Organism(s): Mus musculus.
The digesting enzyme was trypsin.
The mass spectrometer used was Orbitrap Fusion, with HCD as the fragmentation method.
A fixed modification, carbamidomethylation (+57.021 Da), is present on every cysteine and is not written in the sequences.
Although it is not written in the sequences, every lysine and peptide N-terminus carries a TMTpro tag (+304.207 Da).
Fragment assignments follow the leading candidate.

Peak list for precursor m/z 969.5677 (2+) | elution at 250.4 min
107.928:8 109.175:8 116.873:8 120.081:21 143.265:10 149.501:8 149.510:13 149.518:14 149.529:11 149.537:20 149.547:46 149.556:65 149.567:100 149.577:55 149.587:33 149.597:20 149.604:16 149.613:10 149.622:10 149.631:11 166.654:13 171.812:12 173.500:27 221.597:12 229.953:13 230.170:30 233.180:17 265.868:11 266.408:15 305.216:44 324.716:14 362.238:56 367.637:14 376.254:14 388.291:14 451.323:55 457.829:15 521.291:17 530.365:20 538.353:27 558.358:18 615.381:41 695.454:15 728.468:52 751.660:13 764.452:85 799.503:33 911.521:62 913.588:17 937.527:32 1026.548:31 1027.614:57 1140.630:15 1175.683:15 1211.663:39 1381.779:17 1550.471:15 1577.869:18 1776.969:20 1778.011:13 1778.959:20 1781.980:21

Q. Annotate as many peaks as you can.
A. y1 451.323, y2 538.353, y4 764.452, y5 911.521, y6 1026.548, b1 362.238, b3 558.358, b4 615.381, b5 728.468, b6 799.503, b8 1027.614, a3 530.365, Imm-F 120.081, intact tag 305.216

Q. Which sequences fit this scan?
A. GPVGLAIDFPESK, probability 0.99

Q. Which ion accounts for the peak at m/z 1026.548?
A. At m/z 1026.548: y6, corresponding to the last 6 residues (DFPESK), charge 1+.

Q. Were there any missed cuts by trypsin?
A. None.